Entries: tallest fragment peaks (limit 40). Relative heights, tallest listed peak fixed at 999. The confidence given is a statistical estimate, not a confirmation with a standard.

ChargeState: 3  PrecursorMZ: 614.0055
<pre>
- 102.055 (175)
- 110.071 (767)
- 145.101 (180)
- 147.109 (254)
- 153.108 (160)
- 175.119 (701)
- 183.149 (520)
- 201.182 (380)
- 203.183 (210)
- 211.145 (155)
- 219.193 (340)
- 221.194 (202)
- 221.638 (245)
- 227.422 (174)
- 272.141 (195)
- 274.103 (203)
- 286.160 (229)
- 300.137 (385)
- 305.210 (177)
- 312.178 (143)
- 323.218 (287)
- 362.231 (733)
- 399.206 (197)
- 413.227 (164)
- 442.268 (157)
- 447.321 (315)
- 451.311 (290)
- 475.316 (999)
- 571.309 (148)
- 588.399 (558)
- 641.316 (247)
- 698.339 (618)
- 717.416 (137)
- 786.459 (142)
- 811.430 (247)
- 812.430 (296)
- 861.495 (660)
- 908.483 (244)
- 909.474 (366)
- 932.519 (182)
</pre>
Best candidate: [+304.2054]-GLLTGDAPLGPMTHR, near certain, 99%
Molecular formula: C73[13C]7H134N23[15N]O23S
Calculated monoisotopic mass: 1838.9980 Da
Precursor error: -1.8 ppm
Matched intensity: 61%
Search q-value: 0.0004
Marked peaks:
Imm-H	110.071
y1	175.119
internal-PL-CO	183.149
internal-PL	211.145
internal-TGD	274.103
intact tag	305.210
y2	312.178
b1	362.231
internal-LGPM	399.206
y3	413.227
a2	447.321
b2	475.316
b3	588.399
y5	641.316
y6	698.339
y7	811.430
b6	861.495
y8	908.483
b7	932.519

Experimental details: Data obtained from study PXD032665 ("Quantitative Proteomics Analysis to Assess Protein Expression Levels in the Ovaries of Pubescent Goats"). Sampled organism(s): Capra hircus. Digestion enzyme: trypsin. For these measurements the instrument was Q Exactive HF.